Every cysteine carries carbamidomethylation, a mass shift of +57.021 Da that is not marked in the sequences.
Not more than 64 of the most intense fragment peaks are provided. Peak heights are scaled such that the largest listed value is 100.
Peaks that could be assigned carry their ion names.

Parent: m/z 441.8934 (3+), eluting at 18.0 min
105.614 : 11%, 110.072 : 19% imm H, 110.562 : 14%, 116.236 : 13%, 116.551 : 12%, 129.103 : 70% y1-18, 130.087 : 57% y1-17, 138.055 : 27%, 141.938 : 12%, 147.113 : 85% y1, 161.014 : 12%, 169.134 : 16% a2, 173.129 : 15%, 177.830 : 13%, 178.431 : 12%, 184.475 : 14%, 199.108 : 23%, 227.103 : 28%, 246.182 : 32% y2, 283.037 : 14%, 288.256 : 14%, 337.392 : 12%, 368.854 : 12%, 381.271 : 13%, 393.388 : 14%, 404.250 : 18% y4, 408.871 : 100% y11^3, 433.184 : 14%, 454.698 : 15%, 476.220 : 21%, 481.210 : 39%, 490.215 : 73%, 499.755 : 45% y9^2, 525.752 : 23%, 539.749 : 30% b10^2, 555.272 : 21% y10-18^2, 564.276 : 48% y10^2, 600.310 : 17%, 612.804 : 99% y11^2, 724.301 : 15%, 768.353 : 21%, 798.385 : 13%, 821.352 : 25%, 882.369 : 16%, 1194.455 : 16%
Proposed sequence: VPEGERHDSAVK (99%)
Mods: none | Formula: C55H90N18O20 | Precursor error: +0.4 ppm | Matched intensity: 52% | Neutral mass: 1322.658 Da

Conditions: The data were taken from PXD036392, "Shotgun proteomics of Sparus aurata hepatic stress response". Biological source: Sparus aurata. Recorded for this sample: material: liver; trial: overcrowding; time: 54 days. Proteolytic enzyme: trypsin. The experiment used Q Exactive as its mass spectrometer.